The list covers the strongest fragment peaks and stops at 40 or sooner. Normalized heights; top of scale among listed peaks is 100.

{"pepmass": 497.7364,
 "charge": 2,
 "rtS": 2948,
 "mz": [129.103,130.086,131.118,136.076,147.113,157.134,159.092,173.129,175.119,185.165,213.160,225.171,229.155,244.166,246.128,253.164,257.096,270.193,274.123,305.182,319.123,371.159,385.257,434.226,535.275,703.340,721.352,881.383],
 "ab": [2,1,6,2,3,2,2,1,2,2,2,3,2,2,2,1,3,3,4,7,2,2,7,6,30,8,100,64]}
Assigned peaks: {"147.113": "y1", "305.182": "y3", "434.226": "y4", "535.275": "y5", "721.352": "y6", "881.383": "y7", "274.123": "b2", "129.103": "y1-H2O", "130.086": "y1-NH3", "703.340": "y6-H2O", "246.128": "a2", "159.092": "Imm-W"}
Assignment: LC(cam)WTESAK (99%)
Theoretical neutral mass: 993.4590 Da | Precursor mass error: -0.7 ppm | Source protein: Amine oxidase [flavin-containing] B (MAOB, P27338) | Protein positions: 155-162 | Organism: Homo sapiens | Precursor neutral mass: 993.458 Da | Stretches of unproven order: S6-A7

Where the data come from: Organism(s): Homo sapiens. Experimental condition: clinical group: ovarian cancer metastasis; extract: ECM enrichment, urea solubilization, trypsin digest. Proteolysis was carried out with trypsin. Measurements were performed with Q Exactive as the instrument.